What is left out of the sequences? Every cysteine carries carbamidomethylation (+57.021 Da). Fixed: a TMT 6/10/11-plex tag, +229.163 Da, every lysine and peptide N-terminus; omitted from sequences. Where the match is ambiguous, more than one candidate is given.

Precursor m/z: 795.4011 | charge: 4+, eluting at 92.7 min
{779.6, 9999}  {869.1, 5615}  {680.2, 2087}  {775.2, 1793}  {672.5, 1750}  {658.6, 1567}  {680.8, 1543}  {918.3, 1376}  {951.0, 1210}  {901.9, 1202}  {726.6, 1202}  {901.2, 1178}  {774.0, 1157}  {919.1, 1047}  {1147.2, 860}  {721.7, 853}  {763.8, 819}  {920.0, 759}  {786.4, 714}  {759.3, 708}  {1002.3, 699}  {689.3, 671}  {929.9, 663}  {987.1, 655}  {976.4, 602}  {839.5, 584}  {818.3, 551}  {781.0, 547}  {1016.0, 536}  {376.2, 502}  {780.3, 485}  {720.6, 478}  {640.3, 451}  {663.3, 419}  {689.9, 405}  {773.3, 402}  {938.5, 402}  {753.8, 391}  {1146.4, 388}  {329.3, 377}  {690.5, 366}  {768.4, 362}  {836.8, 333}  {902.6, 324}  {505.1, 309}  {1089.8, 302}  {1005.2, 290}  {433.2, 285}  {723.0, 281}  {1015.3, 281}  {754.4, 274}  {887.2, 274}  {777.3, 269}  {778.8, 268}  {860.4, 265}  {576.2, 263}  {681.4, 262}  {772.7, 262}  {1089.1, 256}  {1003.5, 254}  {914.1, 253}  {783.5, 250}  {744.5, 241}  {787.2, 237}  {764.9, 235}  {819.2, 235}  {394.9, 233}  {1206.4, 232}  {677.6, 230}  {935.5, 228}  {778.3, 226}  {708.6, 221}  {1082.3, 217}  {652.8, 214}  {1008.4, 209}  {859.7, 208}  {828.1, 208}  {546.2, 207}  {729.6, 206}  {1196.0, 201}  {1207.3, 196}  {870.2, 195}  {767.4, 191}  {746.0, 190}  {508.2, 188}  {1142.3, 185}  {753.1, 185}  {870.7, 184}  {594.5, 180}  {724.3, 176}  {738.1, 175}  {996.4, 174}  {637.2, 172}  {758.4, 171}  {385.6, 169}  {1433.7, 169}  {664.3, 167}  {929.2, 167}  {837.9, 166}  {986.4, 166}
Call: VPM(ox)NTVDFGHVTEEW(ox)RDLQSAEK
ID confidence: moderate
Interpreted peaks: {"b(1)": 329.3, "y(1)": 376.2, "y(3)": 576.2, "y(14)^3": 658.6, "y(4)": 663.3, "y(4) 13C": 664.3, "b(10)^2": 672.5, "b(11)^2": 721.7, "y(16)^3": 726.6, "b(12)-18^2 or b(12)-17^2": 763.8, "y(12)^2": 869.1, "b(14)^2": 901.9, "y(13)^2": 918.3, "y(22)^3": 951.0, "y(14)^2": 987.1, "y(16)^2": 1089.1}

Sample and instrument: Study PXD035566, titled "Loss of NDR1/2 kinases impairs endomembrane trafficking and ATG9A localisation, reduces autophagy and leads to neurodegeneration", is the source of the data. Sample source (organism): Mus musculus. Conditions of this sample: strain: C57BL/6J background; material: hippocampus; time: postnatal day 20; extract: total proteome (phospho-enrichment flow-through), high-pH reversed-phase fraction; tmt mix: 5 control and 5 Ndr1/2 double knockout hippocampi; fraction: high-pH fraction 4. Proteins were subjected to digestion with trypsin. For these measurements the instrument was Orbitrap Eclipse and fragmentation was done by CID. Fragment m/z values are accurate only to about 0.5.